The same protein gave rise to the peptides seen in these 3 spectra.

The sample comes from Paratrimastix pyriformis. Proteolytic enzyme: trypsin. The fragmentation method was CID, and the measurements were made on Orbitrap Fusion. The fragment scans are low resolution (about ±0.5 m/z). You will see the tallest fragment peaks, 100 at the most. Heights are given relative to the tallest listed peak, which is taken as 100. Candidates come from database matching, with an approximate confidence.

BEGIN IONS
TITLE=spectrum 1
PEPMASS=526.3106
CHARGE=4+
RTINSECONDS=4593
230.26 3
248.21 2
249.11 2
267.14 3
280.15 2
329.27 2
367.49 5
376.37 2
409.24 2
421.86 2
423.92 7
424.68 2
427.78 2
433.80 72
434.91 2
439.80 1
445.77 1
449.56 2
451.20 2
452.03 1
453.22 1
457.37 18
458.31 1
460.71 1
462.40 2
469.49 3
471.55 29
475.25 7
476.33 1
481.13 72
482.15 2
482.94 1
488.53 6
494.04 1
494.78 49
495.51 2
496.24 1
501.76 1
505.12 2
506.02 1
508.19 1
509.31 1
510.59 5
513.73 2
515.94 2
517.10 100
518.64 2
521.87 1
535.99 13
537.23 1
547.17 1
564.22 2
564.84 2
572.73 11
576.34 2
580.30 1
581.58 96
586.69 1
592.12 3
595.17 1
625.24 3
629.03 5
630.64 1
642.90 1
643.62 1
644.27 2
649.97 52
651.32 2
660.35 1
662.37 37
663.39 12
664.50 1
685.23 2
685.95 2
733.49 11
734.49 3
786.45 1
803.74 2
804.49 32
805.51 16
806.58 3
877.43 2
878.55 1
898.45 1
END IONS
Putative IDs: {"[+229.1629]-VFADAAHEGEIK[+229.1629]K[+229.1629]": "secure"}
Matched peaks:
y5^2 517.10
y6^2 581.58
y9^3 481.13
y7^3 433.80
y7^2 649.97
b4 662.37
b6 804.49
b7^2 471.55
y8^3 457.37
b6 13C 805.51
b8^2 535.99
b4 13C 663.39
y2 or b5 733.49
y6-H2O^2 or y6-NH3^2 572.73
y3^2 423.92
y4^2 488.53
b10^2 629.03
b9^2 564.22

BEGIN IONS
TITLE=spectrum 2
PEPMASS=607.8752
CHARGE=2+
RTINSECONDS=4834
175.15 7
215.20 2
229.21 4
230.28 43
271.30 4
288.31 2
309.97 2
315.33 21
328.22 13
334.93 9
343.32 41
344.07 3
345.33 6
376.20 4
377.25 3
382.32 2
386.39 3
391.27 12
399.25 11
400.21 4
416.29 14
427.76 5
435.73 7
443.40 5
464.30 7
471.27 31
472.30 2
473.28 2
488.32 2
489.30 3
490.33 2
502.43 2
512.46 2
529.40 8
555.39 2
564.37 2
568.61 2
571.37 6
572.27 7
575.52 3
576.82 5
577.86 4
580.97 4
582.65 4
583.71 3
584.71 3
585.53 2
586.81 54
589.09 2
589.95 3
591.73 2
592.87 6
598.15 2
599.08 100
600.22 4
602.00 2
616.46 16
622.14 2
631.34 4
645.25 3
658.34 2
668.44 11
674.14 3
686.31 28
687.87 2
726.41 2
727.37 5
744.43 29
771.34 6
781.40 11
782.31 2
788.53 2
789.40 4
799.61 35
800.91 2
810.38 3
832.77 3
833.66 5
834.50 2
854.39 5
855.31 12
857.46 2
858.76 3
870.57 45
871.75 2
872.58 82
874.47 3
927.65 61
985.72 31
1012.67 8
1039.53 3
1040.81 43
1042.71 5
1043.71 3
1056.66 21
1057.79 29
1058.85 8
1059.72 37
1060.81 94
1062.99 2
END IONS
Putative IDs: {"[+229.1629]-LQQSIAGIR": "secure"}
Matched peaks:
precursor-H2O^2 599.08
y8 872.58
b7 927.65
b6 870.57
b8 1040.81
b1 343.32
b5 799.61
b2 471.27
y7 744.43
b4 686.31
a1 315.33
y6 616.46
y4 416.29
y3-NH3 328.22
y4-NH3 399.25
b5-H2O 781.40
b4-H2O 668.44
y5 529.40
y1 175.15
a3 571.37
y3 345.33
a2 443.40
y4-NH3 13C 400.21
b5-H2O 13C 782.31
y7-H2O 726.41
b6 13C 871.75
b2 13C 472.30
y2 288.31

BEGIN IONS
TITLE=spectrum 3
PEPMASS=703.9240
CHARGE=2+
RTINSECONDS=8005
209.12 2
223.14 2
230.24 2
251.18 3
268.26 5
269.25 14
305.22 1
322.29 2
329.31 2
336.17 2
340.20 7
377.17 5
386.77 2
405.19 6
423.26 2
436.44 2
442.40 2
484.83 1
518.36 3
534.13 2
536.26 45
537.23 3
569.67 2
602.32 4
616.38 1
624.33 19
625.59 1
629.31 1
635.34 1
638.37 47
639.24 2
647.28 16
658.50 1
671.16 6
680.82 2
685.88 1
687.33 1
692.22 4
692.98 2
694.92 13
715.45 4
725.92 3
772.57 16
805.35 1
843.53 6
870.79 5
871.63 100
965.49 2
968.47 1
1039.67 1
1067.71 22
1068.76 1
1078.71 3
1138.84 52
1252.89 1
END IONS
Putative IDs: {"[+229.1629]-VLC[+57.0215]LGVPVAHL": "secure"}
Matched peaks:
b6 871.63
b9 1138.84
b10^2 638.37
y5 536.26
b8 1067.71
b5 772.57
y2 269.25
precursor-H2O^2 694.92
y3 340.20
a6 843.53
b3 602.32
b4 715.45
y2-H2O 251.18
y5 13C 537.23
y5-H2O 518.36
y10 1078.71
b1 329.31
b2 442.40
y9 965.49
b8 13C 1068.76

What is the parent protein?
60S ribosomal protein L10a (PAPYR_5675, A0ABQ8UKK6).

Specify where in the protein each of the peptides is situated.
LQQSIAGIR (9-17), VFADAAHEGEIKK (66-78), VLCLGVPVAHL (166-176).

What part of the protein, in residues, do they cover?
Sequence coverage is 15% (33 of 221 residues).